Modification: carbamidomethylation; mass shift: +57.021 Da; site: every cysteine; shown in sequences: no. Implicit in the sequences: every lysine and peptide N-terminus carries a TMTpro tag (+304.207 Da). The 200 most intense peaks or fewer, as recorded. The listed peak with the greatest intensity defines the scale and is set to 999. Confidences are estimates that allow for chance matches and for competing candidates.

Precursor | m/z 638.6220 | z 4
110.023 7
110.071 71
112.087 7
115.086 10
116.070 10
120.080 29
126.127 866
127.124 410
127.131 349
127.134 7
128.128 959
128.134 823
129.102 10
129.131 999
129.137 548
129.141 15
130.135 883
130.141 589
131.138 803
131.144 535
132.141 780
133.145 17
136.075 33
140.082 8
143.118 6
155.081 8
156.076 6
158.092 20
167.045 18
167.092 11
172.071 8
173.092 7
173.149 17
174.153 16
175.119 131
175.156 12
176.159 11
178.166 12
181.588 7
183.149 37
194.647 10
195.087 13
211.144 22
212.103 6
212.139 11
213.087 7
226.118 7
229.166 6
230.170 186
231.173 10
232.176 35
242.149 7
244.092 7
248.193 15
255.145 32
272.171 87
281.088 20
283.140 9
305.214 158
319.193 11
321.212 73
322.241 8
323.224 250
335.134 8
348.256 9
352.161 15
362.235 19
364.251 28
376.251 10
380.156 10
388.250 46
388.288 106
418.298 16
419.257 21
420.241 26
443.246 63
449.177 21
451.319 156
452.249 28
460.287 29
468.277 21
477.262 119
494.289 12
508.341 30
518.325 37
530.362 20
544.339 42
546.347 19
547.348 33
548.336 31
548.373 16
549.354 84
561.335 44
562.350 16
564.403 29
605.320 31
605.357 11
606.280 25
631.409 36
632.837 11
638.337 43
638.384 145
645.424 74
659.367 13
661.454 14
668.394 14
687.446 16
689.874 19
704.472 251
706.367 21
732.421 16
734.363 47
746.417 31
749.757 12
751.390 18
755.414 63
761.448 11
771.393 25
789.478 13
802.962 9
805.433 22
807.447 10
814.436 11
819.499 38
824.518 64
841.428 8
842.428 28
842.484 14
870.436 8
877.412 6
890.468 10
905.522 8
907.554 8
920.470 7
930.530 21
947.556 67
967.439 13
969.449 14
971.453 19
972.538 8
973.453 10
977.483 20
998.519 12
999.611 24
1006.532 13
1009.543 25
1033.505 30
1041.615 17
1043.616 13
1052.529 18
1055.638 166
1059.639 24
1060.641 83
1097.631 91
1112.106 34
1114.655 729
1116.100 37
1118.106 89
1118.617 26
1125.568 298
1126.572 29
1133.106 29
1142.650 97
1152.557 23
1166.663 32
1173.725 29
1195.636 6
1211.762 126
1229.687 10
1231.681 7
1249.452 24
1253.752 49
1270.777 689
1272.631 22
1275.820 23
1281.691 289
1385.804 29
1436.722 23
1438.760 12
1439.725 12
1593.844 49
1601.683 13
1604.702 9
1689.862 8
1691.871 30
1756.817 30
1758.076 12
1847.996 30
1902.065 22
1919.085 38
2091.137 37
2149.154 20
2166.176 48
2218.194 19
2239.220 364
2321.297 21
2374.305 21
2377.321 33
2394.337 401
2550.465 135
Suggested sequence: GDQEKDPLLQDKPR
Confidence: 99%
Molecular formula: C93[13C]21H190N24[15N]6O34; Theoretical neutral mass: 2550.4587 Da; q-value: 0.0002; From protein: Transmembrane glycoprotein NMB (Gpnmb, Q99P91); Location: 559-572; Species: Mus musculus; Observed mass: 2550.459 Da
Annotation: reporter ion = 129.131, reporter ion = 128.128, reporter ion = 130.135, reporter ion = 126.127, reporter ion = 128.134, reporter ion = 131.138, reporter ion = 132.141, y8 = 1270.777, reporter ion = 130.141, reporter ion = 129.137, reporter ion = 131.144, reporter ion = 127.124, reporter ion = 127.131, b6 = 1281.691, y3 = 704.472, tag ion = 305.214, y1 = 175.119, b2 = 477.262, y2 = 272.171, y6 = 1060.641, y5 = 947.556, y8-NH3 = 1253.752, b4 = 734.363, y4 = 819.499, y2-NH3 = 255.145, b5 = 1166.663, b8²⁺ = 746.417, b3 = 605.320, b11 = 1847.996, y7 = 1173.725, y9 = 1385.804, int(PLLQDK) = 999.611, int(DQEK) = 805.433, y5-NH3 = 930.530, a4 = 706.367, y1-NH3 = 158.092, b1 = 362.235, b7²⁺ = 689.874, reporter ion = 133.145, y3-NH3 = 687.446, reporter ion = 129.141, y6-NH3 = 1043.616, int(LQDK) = 789.478, b6-NH3²⁺ = 632.837, b9²⁺ = 802.962, immonium R-NH3 = 112.087, reporter ion = 127.134

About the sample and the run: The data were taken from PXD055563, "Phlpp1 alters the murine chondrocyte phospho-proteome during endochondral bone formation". The sample comes from Mus musculus. Recorded for this sample: material: chondrocytes; extract: total protein (unenriched); fraction: 01. Proteins were cut into peptides with trypsin. What were the spectra measured on? Orbitrap Fusion Lumos.